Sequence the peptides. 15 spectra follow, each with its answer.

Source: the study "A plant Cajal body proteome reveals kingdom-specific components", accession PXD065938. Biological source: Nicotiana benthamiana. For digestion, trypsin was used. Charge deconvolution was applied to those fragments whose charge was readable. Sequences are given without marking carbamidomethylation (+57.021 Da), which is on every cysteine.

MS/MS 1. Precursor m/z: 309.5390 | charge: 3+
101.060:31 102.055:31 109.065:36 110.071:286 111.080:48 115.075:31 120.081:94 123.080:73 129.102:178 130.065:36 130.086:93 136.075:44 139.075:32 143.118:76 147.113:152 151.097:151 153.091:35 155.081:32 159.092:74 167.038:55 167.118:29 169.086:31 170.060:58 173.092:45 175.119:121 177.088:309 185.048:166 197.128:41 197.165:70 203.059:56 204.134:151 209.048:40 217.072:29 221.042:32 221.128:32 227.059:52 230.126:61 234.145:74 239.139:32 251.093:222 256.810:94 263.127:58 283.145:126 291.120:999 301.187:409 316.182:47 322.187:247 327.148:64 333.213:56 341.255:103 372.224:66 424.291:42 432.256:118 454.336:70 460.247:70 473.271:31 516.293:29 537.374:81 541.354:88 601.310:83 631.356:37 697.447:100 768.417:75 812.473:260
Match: KVLITAPGK
Reliability: 99%
Also possible: -
PTMs: none; Precursor mass error: -0.9 ppm; Backbone bonds with an ion: 6 of 8; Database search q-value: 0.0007
Ion assignments:
129.102	y1-H2O
130.086	y1-NH3
147.113	y1
151.097	y3++
204.134	y2
301.187	y3
341.255	b3
372.224	y4
454.336	b4
473.271	y5
537.374	b5-H2O

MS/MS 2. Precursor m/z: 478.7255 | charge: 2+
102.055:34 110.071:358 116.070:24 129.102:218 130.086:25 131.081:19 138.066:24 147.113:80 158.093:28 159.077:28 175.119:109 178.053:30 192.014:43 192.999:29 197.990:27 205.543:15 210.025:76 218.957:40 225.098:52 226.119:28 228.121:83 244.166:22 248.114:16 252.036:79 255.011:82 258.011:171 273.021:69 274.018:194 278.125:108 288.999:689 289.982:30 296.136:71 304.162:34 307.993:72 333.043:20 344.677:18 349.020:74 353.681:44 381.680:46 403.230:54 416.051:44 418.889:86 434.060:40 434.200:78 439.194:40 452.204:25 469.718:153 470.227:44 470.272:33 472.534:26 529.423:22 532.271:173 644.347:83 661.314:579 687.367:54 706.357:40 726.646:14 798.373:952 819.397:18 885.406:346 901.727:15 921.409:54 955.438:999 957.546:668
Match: ASHEEVER
Reliability: 99%
Also possible: -
PTMs: none; Precursor mass error: +0.5 ppm; Backbone bonds with an ion: 7 of 7; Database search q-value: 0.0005
Ion assignments:
102.055	immonium E
110.071	immonium H
131.081	a2
158.093	y1-NH3
159.077	b2
175.119	y1
278.125	b3-H2O
296.136	b3
304.162	y2
403.230	y3
434.200	y7-H2O++
469.718	prec-H2O++
532.271	y4
661.314	y5
798.373	y6
885.406	y7

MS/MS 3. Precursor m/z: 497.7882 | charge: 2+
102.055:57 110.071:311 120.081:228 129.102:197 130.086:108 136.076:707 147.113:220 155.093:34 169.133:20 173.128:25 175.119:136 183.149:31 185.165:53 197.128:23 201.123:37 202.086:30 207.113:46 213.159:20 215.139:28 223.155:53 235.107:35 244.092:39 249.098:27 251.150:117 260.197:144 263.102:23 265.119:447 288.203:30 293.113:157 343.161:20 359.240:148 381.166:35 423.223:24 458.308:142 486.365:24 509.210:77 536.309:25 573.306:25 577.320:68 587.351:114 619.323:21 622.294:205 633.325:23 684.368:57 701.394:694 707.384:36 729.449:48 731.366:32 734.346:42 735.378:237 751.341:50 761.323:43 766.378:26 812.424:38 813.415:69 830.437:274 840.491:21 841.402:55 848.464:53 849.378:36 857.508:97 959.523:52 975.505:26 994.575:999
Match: HQQDLILK
Reliability: 99%
Also possible: -
PTMs: none; Precursor mass error: +1.1 ppm; Backbone bonds with an ion: 6 of 7; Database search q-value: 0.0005
Ion assignments:
110.071	immonium H
129.102	y1-H2O
130.086	y1-NH3
147.113	y1
249.098	b2-NH3
260.197	y2
486.365	y4
509.210	b4
622.294	b5
707.384	a6
729.449	y6
735.378	b6
848.464	b7
857.508	y7

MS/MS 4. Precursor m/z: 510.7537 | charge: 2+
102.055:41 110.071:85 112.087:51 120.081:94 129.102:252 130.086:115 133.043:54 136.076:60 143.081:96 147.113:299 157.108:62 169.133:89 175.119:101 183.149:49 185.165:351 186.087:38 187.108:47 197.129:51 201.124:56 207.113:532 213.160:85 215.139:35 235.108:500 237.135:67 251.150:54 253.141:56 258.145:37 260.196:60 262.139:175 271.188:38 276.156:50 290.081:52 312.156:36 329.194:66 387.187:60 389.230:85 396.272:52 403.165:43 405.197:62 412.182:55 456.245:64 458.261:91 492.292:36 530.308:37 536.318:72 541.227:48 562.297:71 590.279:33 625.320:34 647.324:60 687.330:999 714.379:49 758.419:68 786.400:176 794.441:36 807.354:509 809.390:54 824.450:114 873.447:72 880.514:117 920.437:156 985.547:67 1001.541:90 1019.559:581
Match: SFVPNAEEK
Reliability: 99%
Also possible: -
PTMs: none; Precursor mass error: +0.5 ppm; Backbone bonds with an ion: 6 of 8; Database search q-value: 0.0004
Ion assignments:
102.055	immonium E
120.081	immonium F
129.102	y1-H2O
130.086	y1-NH3
147.113	y1
207.113	a2
235.108	b2
258.145	y2-H2O
276.156	y2
387.187	y3-H2O
405.197	y3
412.182	int. PNAE
541.227	int. PNAEE
590.279	y5
687.330	y6
786.400	y7

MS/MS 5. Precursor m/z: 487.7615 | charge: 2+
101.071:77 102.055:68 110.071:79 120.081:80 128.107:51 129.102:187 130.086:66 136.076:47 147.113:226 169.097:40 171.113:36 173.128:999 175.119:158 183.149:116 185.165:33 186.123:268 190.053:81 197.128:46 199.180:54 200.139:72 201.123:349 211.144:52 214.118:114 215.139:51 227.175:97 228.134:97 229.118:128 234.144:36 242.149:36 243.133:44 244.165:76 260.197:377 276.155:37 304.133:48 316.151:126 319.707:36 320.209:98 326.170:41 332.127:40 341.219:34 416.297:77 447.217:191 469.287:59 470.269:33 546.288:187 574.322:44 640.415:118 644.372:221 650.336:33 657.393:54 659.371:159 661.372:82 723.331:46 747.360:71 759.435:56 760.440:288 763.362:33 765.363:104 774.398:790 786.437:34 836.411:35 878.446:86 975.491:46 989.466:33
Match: TVDLVGNEK
Reliability: 99%
Also possible: -
PTMs: none; Precursor mass error: +0.4 ppm; Backbone bonds with an ion: 6 of 8; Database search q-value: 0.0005
Ion assignments:
102.055	immonium E
129.102	y1-H2O
130.086	y1-NH3
147.113	y1
173.128	a2
201.123	b2
229.118	int. DL
276.155	y2
316.151	b3
447.217	y4
546.288	y5
659.371	y6
774.398	y7

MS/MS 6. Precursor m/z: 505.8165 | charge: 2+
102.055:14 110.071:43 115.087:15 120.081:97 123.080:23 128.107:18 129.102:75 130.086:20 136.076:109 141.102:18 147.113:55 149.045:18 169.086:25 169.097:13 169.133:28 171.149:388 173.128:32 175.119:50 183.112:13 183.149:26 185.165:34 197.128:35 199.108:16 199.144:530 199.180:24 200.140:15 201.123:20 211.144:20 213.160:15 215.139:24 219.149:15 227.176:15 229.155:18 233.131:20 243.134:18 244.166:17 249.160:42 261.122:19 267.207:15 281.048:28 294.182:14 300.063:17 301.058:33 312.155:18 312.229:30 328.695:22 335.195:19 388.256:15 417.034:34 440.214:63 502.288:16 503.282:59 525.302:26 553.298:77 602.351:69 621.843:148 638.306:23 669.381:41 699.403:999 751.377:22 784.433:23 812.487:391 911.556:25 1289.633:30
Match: VVLPVDQLK
Reliability: 99%
Also possible: -
PTMs: none; Precursor mass error: +1.3 ppm; Backbone bonds with an ion: 7 of 8; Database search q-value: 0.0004
Ion assignments:
129.102	y1-H2O
130.086	y1-NH3
147.113	y1
169.133	int. PV-CO
171.149	a2
183.149	int. LP-CO
185.165	int. VL-CO
197.128	int. PV
199.144	b2
211.144	int. LP
213.160	int. VL
312.155	int. PVD
312.229	b3
388.256	y3
440.214	int. PVDQ
503.282	y4
553.298	int. PVDQL
602.351	y5
699.403	y6
812.487	y7
911.556	y8

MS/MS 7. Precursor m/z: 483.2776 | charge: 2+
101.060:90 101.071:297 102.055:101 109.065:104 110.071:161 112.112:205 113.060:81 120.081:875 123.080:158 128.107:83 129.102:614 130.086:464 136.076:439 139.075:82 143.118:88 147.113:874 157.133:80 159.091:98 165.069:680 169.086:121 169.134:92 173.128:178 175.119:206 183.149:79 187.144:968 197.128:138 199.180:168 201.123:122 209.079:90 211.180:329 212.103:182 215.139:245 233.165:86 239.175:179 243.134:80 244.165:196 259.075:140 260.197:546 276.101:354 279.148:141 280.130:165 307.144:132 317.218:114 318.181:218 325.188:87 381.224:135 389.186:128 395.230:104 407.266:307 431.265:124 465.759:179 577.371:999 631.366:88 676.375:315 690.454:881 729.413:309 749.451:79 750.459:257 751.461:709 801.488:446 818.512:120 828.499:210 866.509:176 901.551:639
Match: M[+15.9949]QLGLFLK
Reliability: 99%
Also possible: -
PTMs: oxidation on M1; Precursor mass error: -1.0 ppm; Backbone bonds with an ion: 6 of 7; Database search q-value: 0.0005
Ion assignments:
101.071	immonium Q
120.081	immonium F
129.102	y1-H2O
130.086	y1-NH3
147.113	y1
212.103	b2-CH4SO
259.075	b2-NH3
260.197	y2
276.101	b2
318.181	int. GLF
325.188	b3-CH4SO
389.186	b3
407.266	y3
431.265	int. LGLF
577.371	y5
690.454	y6
801.488	y7-NH3
818.512	y7

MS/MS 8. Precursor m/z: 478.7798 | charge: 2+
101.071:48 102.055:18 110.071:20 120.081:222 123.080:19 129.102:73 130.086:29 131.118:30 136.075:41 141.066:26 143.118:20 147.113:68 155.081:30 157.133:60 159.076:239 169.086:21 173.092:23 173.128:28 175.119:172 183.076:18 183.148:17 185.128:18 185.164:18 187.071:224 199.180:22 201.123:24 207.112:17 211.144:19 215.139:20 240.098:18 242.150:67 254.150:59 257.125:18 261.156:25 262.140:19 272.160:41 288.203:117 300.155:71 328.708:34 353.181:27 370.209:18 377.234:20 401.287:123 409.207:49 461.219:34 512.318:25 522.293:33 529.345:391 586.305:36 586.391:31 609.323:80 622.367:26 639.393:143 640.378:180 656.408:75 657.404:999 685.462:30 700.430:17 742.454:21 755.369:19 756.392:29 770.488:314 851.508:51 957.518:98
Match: DAIQQLLR
Reliability: 99%
Also possible: -
PTMs: none; Precursor mass error: -0.0 ppm; Backbone bonds with an ion: 6 of 7; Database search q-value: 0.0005
Ion assignments:
101.071	immonium Q
157.133	int. AI-CO
159.076	a2
175.119	y1
185.128	int. AI
187.071	b2
242.150	int. IQ
257.125	int. QQ
272.160	a3
288.203	y2
300.155	b3
370.209	int. IQQ
377.234	y6-NH3++
401.287	y3
512.318	y4-NH3
529.345	y4
640.378	y5-NH3
657.404	y5
770.488	y6

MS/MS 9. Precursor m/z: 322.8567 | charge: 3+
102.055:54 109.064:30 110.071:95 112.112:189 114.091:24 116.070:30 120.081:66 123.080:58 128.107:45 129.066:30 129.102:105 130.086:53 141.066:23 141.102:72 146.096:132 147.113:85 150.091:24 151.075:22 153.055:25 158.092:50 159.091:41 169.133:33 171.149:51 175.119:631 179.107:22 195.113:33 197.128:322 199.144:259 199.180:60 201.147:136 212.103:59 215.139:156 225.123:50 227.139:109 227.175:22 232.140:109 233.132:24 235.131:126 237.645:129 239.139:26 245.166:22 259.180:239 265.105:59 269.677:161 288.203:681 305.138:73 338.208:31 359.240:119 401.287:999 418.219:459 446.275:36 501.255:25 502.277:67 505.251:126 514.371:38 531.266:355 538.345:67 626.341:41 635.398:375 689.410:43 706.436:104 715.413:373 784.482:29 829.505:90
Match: M[+15.9949]LAPHLLR
Reliability: 99%
Also possible: -
PTMs: oxidation on M1; Precursor mass error: +0.2 ppm; Backbone bonds with an ion: 6 of 7; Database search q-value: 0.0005
Ion assignments:
110.071	immonium H
158.092	y1-NH3
175.119	y1
197.128	b2-CH4SO
199.180	int. LL-CO
201.147	y3++
227.175	int. LL
233.132	a2
269.677	y4++
288.203	y2
401.287	y3
502.277	b5-CH4SO
538.345	y4
635.398	y5
689.410	y6-NH3
706.436	y6

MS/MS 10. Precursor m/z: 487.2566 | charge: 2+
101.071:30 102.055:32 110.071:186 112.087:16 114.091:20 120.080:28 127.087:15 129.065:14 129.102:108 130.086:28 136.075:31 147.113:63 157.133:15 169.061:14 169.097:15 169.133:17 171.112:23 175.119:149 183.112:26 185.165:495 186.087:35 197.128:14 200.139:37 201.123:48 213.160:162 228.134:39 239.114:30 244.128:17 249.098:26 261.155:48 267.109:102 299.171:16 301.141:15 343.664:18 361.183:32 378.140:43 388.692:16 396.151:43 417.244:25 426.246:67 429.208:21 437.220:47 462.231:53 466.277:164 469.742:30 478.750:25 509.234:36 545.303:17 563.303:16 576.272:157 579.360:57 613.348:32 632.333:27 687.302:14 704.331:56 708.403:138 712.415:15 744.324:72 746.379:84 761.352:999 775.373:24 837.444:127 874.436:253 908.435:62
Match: VLGQNTADR
Reliability: 99%
Also possible: -
PTMs: none; Precursor mass error: -0.2 ppm; Backbone bonds with an ion: 7 of 8; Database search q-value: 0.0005
Ion assignments:
101.071	immonium Q
112.087	immonium R-NH3
171.112	int. LG
175.119	y1
185.165	a2
186.087	int. GQ
213.160	b2
299.171	int. LGQ
343.664	y6-H2O++
361.183	y3
429.208	y8-NH3++
462.231	y4
576.272	y5
687.302	y6-NH3
704.331	y6
744.324	y7-NH3
761.352	y7
874.436	y8

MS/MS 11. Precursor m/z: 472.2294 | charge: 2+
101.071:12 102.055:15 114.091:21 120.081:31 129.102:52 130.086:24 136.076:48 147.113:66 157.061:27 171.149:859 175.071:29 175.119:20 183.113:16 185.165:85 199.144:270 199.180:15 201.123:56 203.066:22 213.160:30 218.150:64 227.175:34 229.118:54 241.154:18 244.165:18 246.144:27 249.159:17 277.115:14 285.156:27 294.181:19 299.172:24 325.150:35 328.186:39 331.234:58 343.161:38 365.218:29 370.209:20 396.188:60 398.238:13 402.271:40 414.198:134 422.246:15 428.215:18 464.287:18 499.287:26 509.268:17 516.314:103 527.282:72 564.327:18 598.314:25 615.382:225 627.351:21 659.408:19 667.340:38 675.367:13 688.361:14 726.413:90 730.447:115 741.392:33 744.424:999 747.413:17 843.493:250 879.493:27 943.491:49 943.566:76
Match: SDNYVAFK
Reliability: 90%
Also possible: -
PTMs: none; Precursor mass error: -0.5 ppm; Backbone bonds with an ion: 6 of 7; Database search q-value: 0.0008
Ion assignments:
120.081	immonium F
129.102	y1-H2O
130.086	y1-NH3
136.076	immonium Y
147.113	y1
175.071	a2
203.066	b2
294.181	y2
365.218	y3
464.287	y4
627.351	y5
741.392	y6

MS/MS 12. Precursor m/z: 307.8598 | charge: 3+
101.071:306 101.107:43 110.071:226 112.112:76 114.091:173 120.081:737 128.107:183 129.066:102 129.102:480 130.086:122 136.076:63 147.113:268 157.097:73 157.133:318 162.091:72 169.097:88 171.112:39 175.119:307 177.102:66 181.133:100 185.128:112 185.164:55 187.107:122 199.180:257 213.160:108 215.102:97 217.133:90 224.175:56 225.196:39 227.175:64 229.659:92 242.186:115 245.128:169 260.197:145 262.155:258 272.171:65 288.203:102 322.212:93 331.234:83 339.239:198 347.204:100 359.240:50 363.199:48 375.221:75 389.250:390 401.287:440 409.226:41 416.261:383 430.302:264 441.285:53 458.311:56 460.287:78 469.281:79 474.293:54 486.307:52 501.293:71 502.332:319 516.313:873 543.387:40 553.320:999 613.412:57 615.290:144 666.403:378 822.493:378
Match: VGVIHGLAR
Reliability: 99%
Also possible: -
PTMs: none; Precursor mass error: +2.2 ppm; Backbone bonds with an ion: 7 of 8; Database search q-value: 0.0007
Ion assignments:
110.071	immonium H
129.102	a2
157.097	b2
175.119	y1
359.240	y3
416.261	y4
553.320	y5
666.403	y6
822.493	y8

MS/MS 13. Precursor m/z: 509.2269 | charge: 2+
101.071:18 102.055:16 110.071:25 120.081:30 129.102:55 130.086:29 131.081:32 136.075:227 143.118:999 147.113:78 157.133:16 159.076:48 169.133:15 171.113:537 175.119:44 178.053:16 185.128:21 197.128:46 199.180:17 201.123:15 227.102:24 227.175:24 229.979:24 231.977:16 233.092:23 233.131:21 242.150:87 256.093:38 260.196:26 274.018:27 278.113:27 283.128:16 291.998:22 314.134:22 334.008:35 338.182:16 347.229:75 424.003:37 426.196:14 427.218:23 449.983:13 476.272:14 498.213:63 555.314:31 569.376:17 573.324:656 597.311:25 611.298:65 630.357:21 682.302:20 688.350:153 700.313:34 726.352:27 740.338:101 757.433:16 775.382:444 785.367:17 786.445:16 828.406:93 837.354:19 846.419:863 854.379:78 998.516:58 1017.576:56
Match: YNELCYR
Reliability: 90%
Also possible: -
PTMs: only the fixed ones; Precursor mass error: +0.7 ppm; Backbone bonds with an ion: 6 of 6; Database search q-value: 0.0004
Ion assignments:
102.055	immonium E
136.075	immonium Y
175.119	y1
278.113	b2
338.182	y2
498.213	y3
611.298	y4
740.338	y5
837.354	y6-NH3
854.379	y6

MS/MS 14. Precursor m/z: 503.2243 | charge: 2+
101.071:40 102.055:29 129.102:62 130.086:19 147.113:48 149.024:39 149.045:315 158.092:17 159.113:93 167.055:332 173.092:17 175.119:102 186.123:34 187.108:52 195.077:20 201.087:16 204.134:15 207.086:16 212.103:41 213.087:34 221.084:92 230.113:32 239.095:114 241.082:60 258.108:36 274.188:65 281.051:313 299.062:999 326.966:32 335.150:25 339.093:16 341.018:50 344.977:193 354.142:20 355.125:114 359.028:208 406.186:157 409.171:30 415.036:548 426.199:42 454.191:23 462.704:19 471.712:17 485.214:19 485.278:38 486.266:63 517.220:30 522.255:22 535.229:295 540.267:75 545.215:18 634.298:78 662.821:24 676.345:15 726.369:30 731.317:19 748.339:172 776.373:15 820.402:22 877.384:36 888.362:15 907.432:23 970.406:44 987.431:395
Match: QENVEACR
Reliability: 99%
Also possible: -
PTMs: only the fixed ones; Precursor mass error: -0.5 ppm; Backbone bonds with an ion: 7 of 7; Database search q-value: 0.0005
Ion assignments:
101.071	a1
102.055	immonium E
158.092	y1-NH3
175.119	y1
230.113	a2
241.082	b2-NH3
258.108	b2
335.150	y2
354.142	b3-H2O
355.125	b3-NH3
406.186	y3
454.191	b4-NH3
517.220	y4-H2O
535.229	y4
634.298	y5
731.317	y6-NH3
748.339	y6
877.384	y7

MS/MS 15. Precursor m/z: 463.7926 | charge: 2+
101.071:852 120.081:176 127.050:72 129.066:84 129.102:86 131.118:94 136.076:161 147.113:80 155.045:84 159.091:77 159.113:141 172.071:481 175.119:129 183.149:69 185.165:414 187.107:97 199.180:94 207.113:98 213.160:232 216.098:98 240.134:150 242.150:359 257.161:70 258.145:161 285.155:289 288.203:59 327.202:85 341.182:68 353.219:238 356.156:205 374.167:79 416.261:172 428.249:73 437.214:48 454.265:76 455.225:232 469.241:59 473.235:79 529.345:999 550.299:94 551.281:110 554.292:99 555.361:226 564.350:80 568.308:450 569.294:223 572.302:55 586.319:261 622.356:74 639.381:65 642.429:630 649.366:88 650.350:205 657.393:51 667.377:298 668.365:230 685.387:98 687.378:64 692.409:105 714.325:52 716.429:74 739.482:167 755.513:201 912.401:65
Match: GNLILQLR
Reliability: 99%
Also possible: -
PTMs: none; Precursor mass error: -0.3 ppm; Backbone bonds with an ion: 6 of 7; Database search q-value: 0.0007
Ion assignments:
101.071	immonium Q
155.045	b2-NH3
172.071	b2
175.119	y1
257.161	a3
285.155	b3
288.203	y2
416.261	y3
529.345	y4
622.356	b6-NH3
639.381	b6
642.429	y5
755.513	y6